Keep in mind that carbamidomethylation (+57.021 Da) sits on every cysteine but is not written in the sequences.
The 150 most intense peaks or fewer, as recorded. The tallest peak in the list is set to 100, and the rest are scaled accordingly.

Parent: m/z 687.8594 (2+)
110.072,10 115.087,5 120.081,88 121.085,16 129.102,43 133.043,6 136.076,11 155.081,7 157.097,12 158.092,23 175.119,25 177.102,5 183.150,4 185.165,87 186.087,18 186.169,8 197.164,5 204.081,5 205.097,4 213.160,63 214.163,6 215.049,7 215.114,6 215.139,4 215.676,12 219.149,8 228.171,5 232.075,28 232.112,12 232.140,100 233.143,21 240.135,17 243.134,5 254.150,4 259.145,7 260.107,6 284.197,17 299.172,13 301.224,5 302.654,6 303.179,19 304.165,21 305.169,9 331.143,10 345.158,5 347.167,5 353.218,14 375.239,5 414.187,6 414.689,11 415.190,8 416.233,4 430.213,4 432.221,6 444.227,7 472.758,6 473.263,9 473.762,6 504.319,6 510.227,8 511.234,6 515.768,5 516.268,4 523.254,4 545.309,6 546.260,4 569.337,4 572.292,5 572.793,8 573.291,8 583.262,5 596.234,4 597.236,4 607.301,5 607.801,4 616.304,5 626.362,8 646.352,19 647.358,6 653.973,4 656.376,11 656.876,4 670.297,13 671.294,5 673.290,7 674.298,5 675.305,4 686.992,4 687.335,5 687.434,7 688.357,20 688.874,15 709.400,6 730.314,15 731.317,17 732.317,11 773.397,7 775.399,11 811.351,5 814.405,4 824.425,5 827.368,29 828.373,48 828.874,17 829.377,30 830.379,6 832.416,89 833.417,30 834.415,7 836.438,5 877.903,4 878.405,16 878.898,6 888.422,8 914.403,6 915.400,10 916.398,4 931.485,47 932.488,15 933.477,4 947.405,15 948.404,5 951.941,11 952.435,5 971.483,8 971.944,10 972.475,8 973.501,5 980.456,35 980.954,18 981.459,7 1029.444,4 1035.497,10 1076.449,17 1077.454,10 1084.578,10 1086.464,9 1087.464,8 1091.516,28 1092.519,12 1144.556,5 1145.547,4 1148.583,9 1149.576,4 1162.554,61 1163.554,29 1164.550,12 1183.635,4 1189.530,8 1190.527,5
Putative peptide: VIACVGETLEQR, 0.99
PTMs: only the fixed ones
Chemical formula: C57H99N17O20S
Error: +5.0 ppm
Matched intensity: 34%
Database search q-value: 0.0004
Protein match: Triosephosphate isomerase, cytosolic (LOC100842850, I1HC04)
Location: 124-135
Interpreted peaks: {"832.42": "y7", "185.17": "a2", "213.16": "b2", "1162.55": "y10", "931.49": "y8", "833.42": "y7+i", "1163.55": "y10+i", "1091.52": "y9", "175.12": "y1", "158.09": "y1-NH3", "303.18": "y2", "646.35": "y5", "284.20": "b3", "932.49": "y8+i", "1092.52": "y9+i", "1164.55": "y10+2i", "775.40": "y6", "331.14": "ACV internal", "186.17": "a2+i", "444.23": "b4", "834.42": "y7+2i", "432.22": "y3", "545.31": "y4", "133.04": "Imm-C(cam)", "647.36": "y5+i", "214.16": "b2+i", "345.16": "IAC internal", "416.23": "a4", "546.26": "y9^2", "814.41": "y7-H2O"}
Likely interfering peptide: VGFVFREHGNSPGYYDGR (3+), giving b2 157.10, y2 232.14, b3 304.17, y3 347.17, y5 673.29, y6 730.31, y7 827.37, y8 914.40

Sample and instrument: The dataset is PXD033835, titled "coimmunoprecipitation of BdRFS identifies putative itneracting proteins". Material from Brachypodium distachyon was analysed. Protease: trypsin. These are HCD spectra acquired on Q Exactive HF.